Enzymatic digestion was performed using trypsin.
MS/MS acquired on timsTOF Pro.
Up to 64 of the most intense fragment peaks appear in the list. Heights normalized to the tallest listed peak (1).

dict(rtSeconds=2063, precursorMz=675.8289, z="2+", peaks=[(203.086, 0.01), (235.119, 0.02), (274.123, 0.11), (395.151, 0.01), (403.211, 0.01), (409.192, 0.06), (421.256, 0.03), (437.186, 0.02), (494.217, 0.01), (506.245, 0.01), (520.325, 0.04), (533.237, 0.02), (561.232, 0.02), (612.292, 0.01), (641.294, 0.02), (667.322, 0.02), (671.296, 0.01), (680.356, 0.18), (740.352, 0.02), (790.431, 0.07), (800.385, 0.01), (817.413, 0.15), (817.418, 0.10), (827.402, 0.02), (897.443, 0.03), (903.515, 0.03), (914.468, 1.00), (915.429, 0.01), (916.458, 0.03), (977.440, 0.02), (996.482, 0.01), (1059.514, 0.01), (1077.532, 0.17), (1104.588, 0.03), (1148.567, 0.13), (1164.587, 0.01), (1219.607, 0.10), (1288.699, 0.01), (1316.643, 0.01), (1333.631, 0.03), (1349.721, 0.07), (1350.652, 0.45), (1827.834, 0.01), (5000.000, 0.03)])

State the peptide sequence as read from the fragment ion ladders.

Neutral mass 1349.643 Da (precursor m/z 675.8289, 2+).

The y ions, taken from the C-terminus, build up from water plus a proton (19.018):
y ion 421.256: +402.238 = residues left unassigned
y ion 520.325: +99.069 = V
y ion 680.356: +160.031 = C(+57.02)
y ion 817.413: +137.057 = H
y ion 914.468: +97.055 = P
y ion 1077.532: +163.064 = Y
y ion 1148.567: +71.035 = A
y ion 1219.607: +71.040 = A
What is left from the last y ion to MH+: 131.04 = M

b series from the N-terminal end, starting value H+ (1.007):
b2 203.086: +202.079 = tentatively A + M, or D + S, or T + T, order unknown
b3 274.123: +71.037 = A
b4 437.186: +163.063 = Y
b6 671.296: +234.110 = tentatively A + Y, or F + S, or H + P, order unknown

From these steps alone: MAAYPHC[Carbamidomethyl]V<402.238>.

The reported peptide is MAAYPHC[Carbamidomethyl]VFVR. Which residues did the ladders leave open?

The gap of 402.238 is FVR, calculated 402.238.
The peptide's calculated mass is 1349.637 Da.

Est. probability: 0.99
Marked peaks:
- 203.09: b2
- 235.12: int(PH)
- 274.12: b3
- 395.15: int(PHC[Carbamidomethyl])
- 409.19: a4
- 421.26: y3
- 437.19: b4
- 494.22: int(PHC[Carbamidomethyl]V)
- 506.25: int(C[Carbamidomethyl]VFV)
- 520.33: y4
- 671.30: b6
- 680.36: y5
- 740.35: int(PHC[Carbamidomethyl]VFV)
- 800.39: y6-NH3
- 817.41: y6
- 897.44: y7-NH3
- 914.47: y7
- 1077.53: y8
- 1148.57: y9
- 1219.61: y10
- 1350.65: precursor